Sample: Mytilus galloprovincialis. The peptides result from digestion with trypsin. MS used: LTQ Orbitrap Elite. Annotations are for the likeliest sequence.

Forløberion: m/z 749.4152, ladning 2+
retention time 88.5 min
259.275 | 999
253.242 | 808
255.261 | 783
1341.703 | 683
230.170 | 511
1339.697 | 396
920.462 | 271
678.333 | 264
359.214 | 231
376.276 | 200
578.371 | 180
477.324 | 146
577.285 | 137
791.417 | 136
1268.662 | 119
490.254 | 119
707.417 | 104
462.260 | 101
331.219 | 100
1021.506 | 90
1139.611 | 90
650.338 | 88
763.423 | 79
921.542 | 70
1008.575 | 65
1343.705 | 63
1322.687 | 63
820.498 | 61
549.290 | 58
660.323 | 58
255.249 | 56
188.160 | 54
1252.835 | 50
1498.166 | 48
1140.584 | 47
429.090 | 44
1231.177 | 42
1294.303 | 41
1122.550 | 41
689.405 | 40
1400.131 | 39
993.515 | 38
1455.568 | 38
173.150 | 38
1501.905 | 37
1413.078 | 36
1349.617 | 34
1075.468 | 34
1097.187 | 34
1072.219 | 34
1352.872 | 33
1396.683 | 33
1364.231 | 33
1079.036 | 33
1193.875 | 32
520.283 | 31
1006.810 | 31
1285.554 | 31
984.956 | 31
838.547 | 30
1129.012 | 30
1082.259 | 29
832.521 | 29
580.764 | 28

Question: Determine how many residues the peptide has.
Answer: 9 amino acid residues.

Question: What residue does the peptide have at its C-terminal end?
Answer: K, that is, lysine.

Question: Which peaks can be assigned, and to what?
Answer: 376.276 (y(1) +K[+229.1629]); 477.324 (y(2) +T); 578.371 (y(3) +T); 707.417 (y(4) +E); 820.498 (y(5) +I); 921.542 (y(6) +T); 1008.575 (y(7) +S); 1139.611 (y(8) +M); 359.214 (b(1) +[+229.1629]-E); 490.254 (b(2) +M); 577.285 (b(3) +S); 678.333 (b(4) +T); 791.417 (b(5) +I); 920.462 (b(6) +E); 1021.506 (b(7) +T); 1122.550 (b(8) +T); 689.405 (y(4)-H2O); 660.323 (b(4)-H2O); 331.219 (a(1)); 462.260 (a(2)); 549.290 (a(3)); 650.338 (a(4)); 763.423 (a(5)); 993.515 (a(7)); 230.170 (tag ion)

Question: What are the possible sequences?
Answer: [+229.1629]-EMSTIETTK[+229.1629]
Estimated probability: 99%

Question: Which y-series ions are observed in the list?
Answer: y1, y2, y3, y4, y5, y6, y7 and y8.